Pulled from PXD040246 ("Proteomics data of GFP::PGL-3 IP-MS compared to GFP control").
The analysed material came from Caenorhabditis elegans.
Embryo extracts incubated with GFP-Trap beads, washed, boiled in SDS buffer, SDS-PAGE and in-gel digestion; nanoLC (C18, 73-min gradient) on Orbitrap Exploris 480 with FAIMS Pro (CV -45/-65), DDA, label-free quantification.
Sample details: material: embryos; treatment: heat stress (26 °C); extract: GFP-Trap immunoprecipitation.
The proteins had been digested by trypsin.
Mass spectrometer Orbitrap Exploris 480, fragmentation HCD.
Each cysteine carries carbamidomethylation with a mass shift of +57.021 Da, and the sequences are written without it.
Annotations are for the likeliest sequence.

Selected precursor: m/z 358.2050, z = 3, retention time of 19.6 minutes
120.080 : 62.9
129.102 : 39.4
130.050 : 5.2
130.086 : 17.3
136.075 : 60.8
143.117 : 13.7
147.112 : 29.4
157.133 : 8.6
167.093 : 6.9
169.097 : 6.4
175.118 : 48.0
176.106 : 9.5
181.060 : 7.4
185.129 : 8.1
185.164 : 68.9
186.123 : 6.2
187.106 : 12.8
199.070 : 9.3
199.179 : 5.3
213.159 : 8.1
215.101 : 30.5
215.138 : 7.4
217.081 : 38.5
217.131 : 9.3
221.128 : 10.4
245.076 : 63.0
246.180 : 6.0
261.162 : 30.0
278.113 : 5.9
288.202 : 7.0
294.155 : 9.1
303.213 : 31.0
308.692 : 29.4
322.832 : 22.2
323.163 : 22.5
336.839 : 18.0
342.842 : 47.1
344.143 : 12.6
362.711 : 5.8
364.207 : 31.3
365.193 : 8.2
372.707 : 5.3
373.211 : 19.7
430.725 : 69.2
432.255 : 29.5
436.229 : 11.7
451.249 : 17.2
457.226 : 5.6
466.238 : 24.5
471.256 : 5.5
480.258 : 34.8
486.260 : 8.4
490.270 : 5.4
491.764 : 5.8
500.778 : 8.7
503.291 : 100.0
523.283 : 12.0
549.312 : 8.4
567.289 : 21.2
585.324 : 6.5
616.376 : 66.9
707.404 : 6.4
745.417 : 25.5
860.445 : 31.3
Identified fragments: 175.118 [y1+]; 303.213 [y2+]; 432.255 [y3+]; 503.291 [y4+]; 616.376 [y5+]; 308.692 [y5++]; 745.417 [y6+]; 373.211 [y6++]; 860.445 [y7+]; 430.725 [y7++]; 480.258 [y8++]; 213.159 [b2+]; 457.226 [b4+]; 486.260 [y4-NH3+]; 364.207 [y6-H2O++]; 471.256 [y8-H2O++]; 185.164 [a2+]; 157.133 [internal LA-CO]; 185.129 [internal LA]; 187.106 [internal VD-CO]; 215.101 [internal VD]; 217.081 [internal DE-CO]; 245.076 [internal DE]; 344.143 [internal VDE]
Plausible peptides:
1. LVDELAEKR (0.99)
Formula: C46H81N13O16; Monoisotopic mass: 1071.5924 Da; Order taken from the database: none